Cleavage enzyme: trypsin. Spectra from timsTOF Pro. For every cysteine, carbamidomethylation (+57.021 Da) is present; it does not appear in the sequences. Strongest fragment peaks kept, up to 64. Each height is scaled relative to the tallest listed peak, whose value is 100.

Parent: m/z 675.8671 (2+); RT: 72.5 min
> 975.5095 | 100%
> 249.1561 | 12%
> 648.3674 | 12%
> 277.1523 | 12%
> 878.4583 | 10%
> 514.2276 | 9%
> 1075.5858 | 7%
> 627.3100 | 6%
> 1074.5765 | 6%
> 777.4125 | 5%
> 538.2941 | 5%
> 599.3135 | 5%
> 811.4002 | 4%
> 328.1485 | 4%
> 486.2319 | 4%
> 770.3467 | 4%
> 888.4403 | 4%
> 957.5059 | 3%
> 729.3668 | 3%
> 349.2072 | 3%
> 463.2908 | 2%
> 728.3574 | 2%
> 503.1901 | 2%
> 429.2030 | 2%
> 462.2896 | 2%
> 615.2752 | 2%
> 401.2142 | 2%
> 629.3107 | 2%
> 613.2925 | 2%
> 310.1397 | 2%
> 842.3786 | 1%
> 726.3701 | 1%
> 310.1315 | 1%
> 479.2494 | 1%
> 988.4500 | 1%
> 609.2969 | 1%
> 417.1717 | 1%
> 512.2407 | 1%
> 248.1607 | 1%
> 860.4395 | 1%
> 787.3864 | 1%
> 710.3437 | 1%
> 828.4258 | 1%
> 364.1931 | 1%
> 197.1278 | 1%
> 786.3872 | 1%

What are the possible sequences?
LYVPTEWITTK
P(correct): 0.99

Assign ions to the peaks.
  248.1607 y2
  349.2072 y3
  462.2896 y4
  648.3674 y5
  777.4125 y6
  878.4583 y7
  975.5095 y8
  1074.5765 y9
  277.1523 b2
  860.4395 y7-H2O
  957.5059 y8-H2O
  479.2494 y8-H2O 2+
  249.1561 a2
  197.1278 VP internal
  310.1397 PTE-H2O internal
  328.1485 PTE internal
  401.2142 WIT internal
  417.1717 TEW internal
  514.2276 PTEW internal
  627.3100 PTEWI internal
  728.3574 PTEWIT internal
  1075.5858 y9 M+1

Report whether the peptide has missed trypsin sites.
There are none.